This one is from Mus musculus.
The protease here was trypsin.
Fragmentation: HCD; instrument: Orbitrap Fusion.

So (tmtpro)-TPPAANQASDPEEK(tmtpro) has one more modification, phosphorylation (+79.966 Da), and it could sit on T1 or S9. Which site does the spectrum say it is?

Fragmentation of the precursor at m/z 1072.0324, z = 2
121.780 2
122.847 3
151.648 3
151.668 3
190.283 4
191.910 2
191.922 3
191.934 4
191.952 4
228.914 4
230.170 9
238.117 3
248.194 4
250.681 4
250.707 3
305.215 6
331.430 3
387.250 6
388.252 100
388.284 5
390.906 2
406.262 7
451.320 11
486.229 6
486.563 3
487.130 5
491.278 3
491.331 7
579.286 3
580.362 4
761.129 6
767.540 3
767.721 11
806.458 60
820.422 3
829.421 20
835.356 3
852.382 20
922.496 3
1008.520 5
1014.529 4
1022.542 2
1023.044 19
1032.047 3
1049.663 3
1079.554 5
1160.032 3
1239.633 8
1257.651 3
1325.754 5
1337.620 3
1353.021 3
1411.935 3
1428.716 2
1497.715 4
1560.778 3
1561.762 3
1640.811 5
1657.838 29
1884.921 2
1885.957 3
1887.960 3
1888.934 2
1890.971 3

The peptide is (tmtpro)-T(ph)PPAANQASDPEEK(tmtpro), with the modification on T1. There is a fit between b1 at 486.229, y13 2+ at 829.421 and y13 at 1657.838 and T1, and none between b1 at 486.229, y13 2+ at 829.421 and y13 at 1657.838 and S9.

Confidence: confident
Peak identities:
451.320: y1
580.362: y2
806.458: y4
1008.520: y6
1079.554: y7
1560.778: y12
1657.838: y13
829.421: y13 2+
486.229: b1
1640.811: y13-NH3
820.422: y13-H2O 2+
1239.633: b10-H3PO4
1023.044: prec-H3PO4 2+
579.286: int PPAANQ
305.215: cleaved tag